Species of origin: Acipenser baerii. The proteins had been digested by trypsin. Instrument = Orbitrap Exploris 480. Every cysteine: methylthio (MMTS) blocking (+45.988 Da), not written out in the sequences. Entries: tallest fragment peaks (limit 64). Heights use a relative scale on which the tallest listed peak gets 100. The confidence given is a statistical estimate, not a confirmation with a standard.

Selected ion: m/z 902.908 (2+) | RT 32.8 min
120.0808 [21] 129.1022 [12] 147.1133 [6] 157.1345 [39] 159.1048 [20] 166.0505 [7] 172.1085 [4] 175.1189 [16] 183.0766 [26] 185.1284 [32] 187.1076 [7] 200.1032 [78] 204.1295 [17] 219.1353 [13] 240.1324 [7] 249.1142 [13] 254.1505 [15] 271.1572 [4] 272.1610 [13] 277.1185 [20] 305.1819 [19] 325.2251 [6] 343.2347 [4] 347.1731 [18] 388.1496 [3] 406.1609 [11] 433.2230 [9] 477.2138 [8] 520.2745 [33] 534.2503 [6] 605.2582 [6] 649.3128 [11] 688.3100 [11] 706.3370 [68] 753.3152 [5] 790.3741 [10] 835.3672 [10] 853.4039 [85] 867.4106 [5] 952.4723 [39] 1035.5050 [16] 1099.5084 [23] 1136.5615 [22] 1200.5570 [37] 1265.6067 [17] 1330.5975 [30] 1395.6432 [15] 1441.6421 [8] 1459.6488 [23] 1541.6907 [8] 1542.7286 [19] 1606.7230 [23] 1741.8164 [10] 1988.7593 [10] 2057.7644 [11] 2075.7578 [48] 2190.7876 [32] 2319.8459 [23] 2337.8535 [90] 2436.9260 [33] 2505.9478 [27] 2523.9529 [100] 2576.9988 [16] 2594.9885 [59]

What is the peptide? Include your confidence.
AQFEETM(ox)VFGESQTGK, probability 99%

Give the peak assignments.
120.0808 imm. F | 129.1022 y1-H2O | 147.1133 y1 | 172.1085 a2 | 183.0766 b2-NH3 | 187.1076 y2-NH3 | 200.1032 b2 | 305.1819 y3 | 347.1731 b3 | 388.1496 int FEE-H2O | 406.1609 int FEE | 520.2745 y5 | 605.2582 b5 | 649.3128 y6 | 706.3370 y7 | 853.4039 y8 | 952.4723 y9 | 1035.5050 y10-CH4SO | 1099.5084 y10 | 1136.5615 y11-CH4SO | 1200.5570 y11 | 1265.6067 y12-CH4SO